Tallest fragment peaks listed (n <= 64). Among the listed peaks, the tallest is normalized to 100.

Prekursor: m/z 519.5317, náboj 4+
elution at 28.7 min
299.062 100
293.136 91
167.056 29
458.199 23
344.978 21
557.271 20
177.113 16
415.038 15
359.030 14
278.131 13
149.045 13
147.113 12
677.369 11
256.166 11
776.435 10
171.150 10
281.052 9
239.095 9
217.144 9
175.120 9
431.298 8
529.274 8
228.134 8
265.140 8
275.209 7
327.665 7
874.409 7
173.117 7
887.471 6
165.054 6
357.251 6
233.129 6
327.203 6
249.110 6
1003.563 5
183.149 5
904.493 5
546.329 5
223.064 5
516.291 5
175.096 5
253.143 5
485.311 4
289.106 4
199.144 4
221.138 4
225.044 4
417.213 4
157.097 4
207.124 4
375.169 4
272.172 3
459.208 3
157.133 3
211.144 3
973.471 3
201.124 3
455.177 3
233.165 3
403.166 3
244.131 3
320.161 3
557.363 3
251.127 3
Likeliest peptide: ADRDVPYGVVVQVMDGVKK
ID confidence: very strong, 99%
Close rivals: none
Chemical formula: C91H151N25O28S; Calculated monoisotopic mass: 2074.0881 Da; Matched intensity: 26%; Taxon: Nitrospira moscoviensis; Observed mass: 2074.098 Da
Peak assignments: 147.11: y1 +K | 275.21: y2 +K | 431.30: y4 +GV | 546.33: y5 +D | 677.37: y6 +M | 776.44: y7 +V | 904.49: y8 +Q | 1003.56: y9 +V | 458.20: b4 | 557.27: b5 +V | 327.67: b6++ +P | 874.41: b8 +YG | 973.47: b9 +V | 357.25: y3-NH3 | 887.47: y8-NH3 | 529.27: a5 | 256.17: int(GVV) | 320.16: int(YGV) | 327.20: int(VVQ) | 403.17: int(VMDG) | 417.21: int(VPYG)

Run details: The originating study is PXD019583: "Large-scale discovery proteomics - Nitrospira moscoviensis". Sample species: Nitrospira moscoviensis. The sample: strain: M-1; genome: NZ_CP011801.1; material: cells; medium: NOB mineral salts medium with nitrite; setting: membrane bioreactor, steady state; extract: membrane protein fraction (DDM solubilised). The proteins underwent trypsin digestion. Measurements were performed with Q Exactive as the instrument.